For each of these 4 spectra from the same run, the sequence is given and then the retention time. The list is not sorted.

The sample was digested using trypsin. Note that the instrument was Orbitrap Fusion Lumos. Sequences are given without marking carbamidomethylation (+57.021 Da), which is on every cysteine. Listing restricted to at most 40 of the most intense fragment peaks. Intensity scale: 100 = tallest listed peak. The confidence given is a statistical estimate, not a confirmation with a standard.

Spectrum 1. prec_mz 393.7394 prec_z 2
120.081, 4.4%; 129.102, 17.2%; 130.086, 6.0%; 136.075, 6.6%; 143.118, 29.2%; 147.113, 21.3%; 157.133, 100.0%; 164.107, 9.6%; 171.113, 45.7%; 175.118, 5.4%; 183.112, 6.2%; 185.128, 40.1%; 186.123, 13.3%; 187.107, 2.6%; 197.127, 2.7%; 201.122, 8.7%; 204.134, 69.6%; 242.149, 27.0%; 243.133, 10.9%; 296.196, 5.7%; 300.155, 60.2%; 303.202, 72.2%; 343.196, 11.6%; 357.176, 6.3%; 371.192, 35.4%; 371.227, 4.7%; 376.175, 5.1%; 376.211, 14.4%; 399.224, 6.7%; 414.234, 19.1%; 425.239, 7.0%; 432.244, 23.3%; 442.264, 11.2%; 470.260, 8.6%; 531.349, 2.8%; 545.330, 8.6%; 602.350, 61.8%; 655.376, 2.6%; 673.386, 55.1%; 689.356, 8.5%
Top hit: LAGLEVGK
Estimated confidence: almost certain
Fragment assignments: y1-H2O at 129.102; y1-NH3 at 130.086; internal GL-CO at 143.118; y1 at 147.113; a2 at 157.133; internal GL at 171.113; b2 at 185.128; y2-H2O at 186.123; y2-NH3 at 187.107; y2 at 204.134; b3 at 242.149; internal LE at 243.133; internal GLE at 300.155; y3 at 303.202; internal AGLE at 371.192; internal GLEV at 399.224; y4-H2O at 414.234; y4 at 432.244; y5 at 545.330; y6 at 602.350; y7-H2O at 655.376; y7 at 673.386
RT: 44.3 min

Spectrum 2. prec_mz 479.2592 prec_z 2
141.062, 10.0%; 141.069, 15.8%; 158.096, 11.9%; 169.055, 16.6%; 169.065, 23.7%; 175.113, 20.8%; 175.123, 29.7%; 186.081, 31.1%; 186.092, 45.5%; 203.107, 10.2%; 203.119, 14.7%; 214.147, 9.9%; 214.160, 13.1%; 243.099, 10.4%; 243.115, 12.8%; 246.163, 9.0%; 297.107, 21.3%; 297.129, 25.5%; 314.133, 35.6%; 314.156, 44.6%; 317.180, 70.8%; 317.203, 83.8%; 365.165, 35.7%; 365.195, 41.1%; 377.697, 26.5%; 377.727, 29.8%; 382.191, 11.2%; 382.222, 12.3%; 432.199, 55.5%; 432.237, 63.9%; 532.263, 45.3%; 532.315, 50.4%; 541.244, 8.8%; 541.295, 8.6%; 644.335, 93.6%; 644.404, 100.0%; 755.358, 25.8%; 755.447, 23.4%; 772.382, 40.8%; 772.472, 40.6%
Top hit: ANQIVDAAR
Estimated confidence: almost certain
Fragment assignments: a2 at 158.096; b2-NH3 at 169.065; y1 at 175.123; b2 at 186.092; y2 at 246.163; b3-NH3 at 297.129; b3 at 314.156; y3 at 317.203; y7-H2O++ at 377.727; y4 at 432.237; y6 at 644.404; y7-NH3 at 755.447; y7 at 772.472
RT: 32.7 min

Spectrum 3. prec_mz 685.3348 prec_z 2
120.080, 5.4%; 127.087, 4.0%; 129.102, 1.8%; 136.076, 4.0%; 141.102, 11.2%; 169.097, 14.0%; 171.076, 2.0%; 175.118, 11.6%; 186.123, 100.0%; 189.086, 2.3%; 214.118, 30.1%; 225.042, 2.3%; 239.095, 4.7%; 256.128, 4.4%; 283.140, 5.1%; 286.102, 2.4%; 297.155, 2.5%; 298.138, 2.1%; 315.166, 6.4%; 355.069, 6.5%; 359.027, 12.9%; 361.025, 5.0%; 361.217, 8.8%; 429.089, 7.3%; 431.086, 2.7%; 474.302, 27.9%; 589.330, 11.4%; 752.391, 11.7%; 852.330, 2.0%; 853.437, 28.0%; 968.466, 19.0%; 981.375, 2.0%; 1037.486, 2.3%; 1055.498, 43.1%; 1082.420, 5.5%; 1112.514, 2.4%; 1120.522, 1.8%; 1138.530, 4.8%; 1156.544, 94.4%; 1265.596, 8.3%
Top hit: NVTSDTYDISVR
Estimated confidence: almost certain
Fragment assignments: imm Y at 136.076; internal TS-H2O at 171.076; y1 at 175.118; a2 at 186.123; internal TS at 189.086; b2 at 214.118; b3-H2O at 297.155; b3-NH3 at 298.138; b3 at 315.166; y3 at 361.217; y4 at 474.302; y5 at 589.330; y6 at 752.391; y7 at 853.437; y8 at 968.466; y9-H2O at 1037.486; y9 at 1055.498; y10-H2O at 1138.530; y10 at 1156.544
RT: 49.7 min

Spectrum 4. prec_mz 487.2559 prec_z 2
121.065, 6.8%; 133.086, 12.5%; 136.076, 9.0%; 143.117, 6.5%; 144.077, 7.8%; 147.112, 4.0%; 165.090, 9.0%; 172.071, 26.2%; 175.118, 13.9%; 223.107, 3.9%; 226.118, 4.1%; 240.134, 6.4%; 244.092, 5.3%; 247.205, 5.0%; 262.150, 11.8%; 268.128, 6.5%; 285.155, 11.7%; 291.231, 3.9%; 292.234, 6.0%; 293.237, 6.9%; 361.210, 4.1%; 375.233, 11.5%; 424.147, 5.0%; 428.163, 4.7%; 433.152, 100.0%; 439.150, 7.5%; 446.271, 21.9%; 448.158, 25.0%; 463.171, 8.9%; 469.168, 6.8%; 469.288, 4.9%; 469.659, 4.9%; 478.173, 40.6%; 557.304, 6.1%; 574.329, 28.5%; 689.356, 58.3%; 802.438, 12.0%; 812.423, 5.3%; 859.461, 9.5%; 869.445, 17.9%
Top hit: NGLDQAISR
Estimated confidence: almost certain
Fragment assignments: a2 at 144.077; b2 at 172.071; y1 at 175.118; internal DQ at 244.092; y2 at 262.150; b3-NH3 at 268.128; b3 at 285.155; y3 at 375.233; y4 at 446.271; y5-NH3 at 557.304; y5 at 574.329; y6 at 689.356; y7 at 802.438; y8 at 859.461
RT: 39.7 min